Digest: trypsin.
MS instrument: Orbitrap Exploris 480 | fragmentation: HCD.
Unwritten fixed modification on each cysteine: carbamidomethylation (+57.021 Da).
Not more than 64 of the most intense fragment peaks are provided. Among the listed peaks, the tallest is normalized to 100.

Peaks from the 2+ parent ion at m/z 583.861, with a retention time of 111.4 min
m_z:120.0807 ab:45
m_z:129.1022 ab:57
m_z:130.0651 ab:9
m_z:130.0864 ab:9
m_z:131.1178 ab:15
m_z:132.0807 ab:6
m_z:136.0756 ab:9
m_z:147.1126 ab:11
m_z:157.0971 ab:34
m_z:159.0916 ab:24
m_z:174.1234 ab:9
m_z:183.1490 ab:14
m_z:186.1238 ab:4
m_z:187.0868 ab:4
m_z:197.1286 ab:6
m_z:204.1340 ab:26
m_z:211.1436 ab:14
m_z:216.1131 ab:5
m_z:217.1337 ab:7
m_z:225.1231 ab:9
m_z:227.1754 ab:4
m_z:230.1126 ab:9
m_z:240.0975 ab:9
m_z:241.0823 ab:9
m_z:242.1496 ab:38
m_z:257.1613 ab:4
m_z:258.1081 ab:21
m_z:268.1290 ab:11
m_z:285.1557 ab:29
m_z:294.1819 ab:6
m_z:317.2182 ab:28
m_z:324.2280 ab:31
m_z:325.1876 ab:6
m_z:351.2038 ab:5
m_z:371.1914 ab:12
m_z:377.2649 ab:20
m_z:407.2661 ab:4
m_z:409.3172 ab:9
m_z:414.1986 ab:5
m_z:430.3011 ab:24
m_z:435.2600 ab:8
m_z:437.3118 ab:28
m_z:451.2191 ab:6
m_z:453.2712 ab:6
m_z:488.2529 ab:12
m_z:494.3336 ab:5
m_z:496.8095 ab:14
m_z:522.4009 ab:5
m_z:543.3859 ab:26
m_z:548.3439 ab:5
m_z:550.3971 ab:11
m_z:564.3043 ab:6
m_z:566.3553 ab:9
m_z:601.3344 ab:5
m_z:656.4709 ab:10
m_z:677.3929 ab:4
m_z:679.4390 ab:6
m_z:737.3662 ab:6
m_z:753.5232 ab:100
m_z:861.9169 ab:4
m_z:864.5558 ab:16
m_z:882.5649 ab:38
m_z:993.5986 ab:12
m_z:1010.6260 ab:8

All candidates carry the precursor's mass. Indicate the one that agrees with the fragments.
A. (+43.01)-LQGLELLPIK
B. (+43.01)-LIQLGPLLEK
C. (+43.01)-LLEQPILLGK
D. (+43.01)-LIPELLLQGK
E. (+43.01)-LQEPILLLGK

E.

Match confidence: 85%
Annotated peaks: 147.1126 [y1], 204.1340 [y2], 317.2182 [y3], 430.3011 [y4], 543.3859 [y5], 656.4709 [y6], 753.5232 [y7], 377.2649 [y7²⁺], 882.5649 [y8], 1010.6260 [y9], 157.0971 [b1], 285.1557 [b2], 414.1986 [b3], 130.0864 [y1-NH3], 186.1238 [y2-H2O], 864.5558 [y8-H2O], 993.5986 [y9-NH3], 496.8095 [y9-H2O²⁺], 268.1290 [b2-NH3], 129.1022 [a1], 257.1613 [a2], 183.1490 [int. PI-CO], 211.1436 [int. PI], 227.1754 [int. IL], 230.1126 [int. QE-CO], 240.0975 [int. QE-H2O], 258.1081 [int. QE], 324.2280 [int. PIL], 437.3118 [int. PILL], 453.2712 [int. EPIL], 550.3971 [int. PILLL]